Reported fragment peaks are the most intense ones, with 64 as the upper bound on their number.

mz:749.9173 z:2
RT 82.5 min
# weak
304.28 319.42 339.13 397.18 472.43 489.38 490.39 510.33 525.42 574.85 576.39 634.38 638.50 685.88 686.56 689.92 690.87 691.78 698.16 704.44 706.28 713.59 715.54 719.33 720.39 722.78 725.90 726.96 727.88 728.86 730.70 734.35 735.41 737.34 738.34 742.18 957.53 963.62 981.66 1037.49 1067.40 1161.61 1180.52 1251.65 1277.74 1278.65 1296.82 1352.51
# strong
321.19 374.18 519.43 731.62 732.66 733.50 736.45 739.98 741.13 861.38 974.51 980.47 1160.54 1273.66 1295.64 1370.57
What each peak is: 634.38 = y6 | 861.38 = y8 +LN | 974.51 = y9 +I | 1160.54 = y10 +W | 1273.66 = y11 +L | 1370.57 = y12 +P | 685.88 = y12++ | 339.13 = b3 +KPL | 638.50 = b5 +WI | 980.47 = b8 +LND | 1067.40 = b9 +S | 1180.52 = b10 +L | 1295.64 = b11 +D | 957.53 = y9-NH3 | 321.19 = b3-H2O | 963.62 = b8-NH3 | 1277.74 = b11-H2O | 741.13 = p-H2O++ | 981.66 = b8 isotope | 1161.61 = y10 isotope | 1296.82 = b11 isotope
Peptide candidates:
1. KPLWILNDSLDGK	0.99
Modified residues: none | Elemental formula: C69H111N17O20 | Calculated mass: 1497.8191 Da | Precursor error: +0.6 ppm | Share of listed intensity explained: 44% | Bonds covered: 10 of 12 | From protein: Transcriptional regulatory protein UME1 (UME1, Q03010) | Location: 268-280 | Taxon: Saccharomyces cerevisiae | Order taken from the database: L6-N7, G12-K13

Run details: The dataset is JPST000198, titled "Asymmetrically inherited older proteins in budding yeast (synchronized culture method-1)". The sample analysed here came from Saccharomyces cerevisiae. The sample: material: daughter cells; treatment: alpha-factor synchronization; time: one cell cycle after G1 release; fraction: fraction 11. Cleaved with trypsin. Instrument: LTQ Orbitrap. MS2 resolution: low (0.5 m/z tolerance).